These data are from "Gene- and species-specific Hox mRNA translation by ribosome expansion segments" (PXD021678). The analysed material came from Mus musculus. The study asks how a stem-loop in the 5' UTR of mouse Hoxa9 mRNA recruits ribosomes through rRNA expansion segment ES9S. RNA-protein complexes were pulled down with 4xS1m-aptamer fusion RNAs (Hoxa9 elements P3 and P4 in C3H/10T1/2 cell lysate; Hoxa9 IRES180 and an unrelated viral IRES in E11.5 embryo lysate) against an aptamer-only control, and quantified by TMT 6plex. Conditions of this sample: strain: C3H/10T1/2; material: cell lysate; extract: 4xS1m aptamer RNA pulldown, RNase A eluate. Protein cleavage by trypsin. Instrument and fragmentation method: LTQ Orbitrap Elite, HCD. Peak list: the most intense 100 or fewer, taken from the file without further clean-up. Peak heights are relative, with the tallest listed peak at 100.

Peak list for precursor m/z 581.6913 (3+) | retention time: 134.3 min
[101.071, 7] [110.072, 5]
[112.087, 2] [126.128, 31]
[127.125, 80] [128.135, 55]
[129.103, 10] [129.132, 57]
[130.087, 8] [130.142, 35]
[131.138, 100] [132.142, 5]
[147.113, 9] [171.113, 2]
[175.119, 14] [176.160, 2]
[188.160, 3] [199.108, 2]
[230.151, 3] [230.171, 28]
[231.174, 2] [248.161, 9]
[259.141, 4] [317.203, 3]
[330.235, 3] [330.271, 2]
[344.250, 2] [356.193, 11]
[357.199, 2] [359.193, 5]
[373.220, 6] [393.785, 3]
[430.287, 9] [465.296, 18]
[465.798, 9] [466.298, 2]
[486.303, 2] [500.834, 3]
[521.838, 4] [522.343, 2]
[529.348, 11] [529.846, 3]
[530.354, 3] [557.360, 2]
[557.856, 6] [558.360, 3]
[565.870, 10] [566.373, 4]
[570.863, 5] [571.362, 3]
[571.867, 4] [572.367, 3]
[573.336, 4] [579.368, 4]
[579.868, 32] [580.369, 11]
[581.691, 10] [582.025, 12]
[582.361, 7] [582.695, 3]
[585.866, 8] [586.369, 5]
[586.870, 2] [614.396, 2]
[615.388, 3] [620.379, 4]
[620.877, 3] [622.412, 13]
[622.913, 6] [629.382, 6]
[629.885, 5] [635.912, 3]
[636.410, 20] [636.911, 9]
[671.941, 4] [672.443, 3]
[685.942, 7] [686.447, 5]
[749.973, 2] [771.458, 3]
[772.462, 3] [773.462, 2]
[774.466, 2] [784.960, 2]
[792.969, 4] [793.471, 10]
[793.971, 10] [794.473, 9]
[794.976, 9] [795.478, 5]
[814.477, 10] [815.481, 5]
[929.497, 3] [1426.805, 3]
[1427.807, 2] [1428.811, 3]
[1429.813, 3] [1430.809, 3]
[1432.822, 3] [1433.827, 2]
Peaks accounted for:
175.119 y_1
373.220 y_3
486.303 y_4
573.336 y_5
814.477 y_7
929.497 y_8
465.296 b_4 2+
521.838 b_5 2+
585.866 b_6 2+
629.382 b_7 2+
259.141 y_2-NH3
356.193 y_3-NH3
620.379 b_7-H2O 2+
330.235 a_1
581.691 precursor 3+
101.071 immonium Q
112.087 immonium R-NH3
230.171 tag ion
126.128 reporter
127.125 reporter
128.135 reporter
129.132 reporter
130.142 reporter
131.138 reporter
132.142 reporter iso1
231.174 tag ion iso1
357.199 y_3-NH3 iso1
465.798 b_4 2+ iso1
466.298 b_4 2+ iso2
522.343 b_5 2+ iso1
582.025 precursor 3+ iso1
582.361 precursor 3+ iso2
582.695 precursor 3+ iso3
586.369 b_6 2+ iso1
586.870 b_6 2+ iso2
620.877 b_7-H2O 2+ iso1
629.885 b_7 2+ iso1
815.481 y_7 iso1
Candidate sequences: {"(tmt)-QK(tmt)VDLQSLPTR": "secure, 99%"}
Modified residues: a TMT 6/10/11-plex tag on the N-terminus and a TMT 6/10/11-plex tag on K2; Calculated mass: 1742.0456 Da; Precursor error: +3.7 ppm; Matched intensity: 62%; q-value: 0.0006; Organism: Mus musculus; Order not fixed by the main ion series: Q1-V3, P9-T10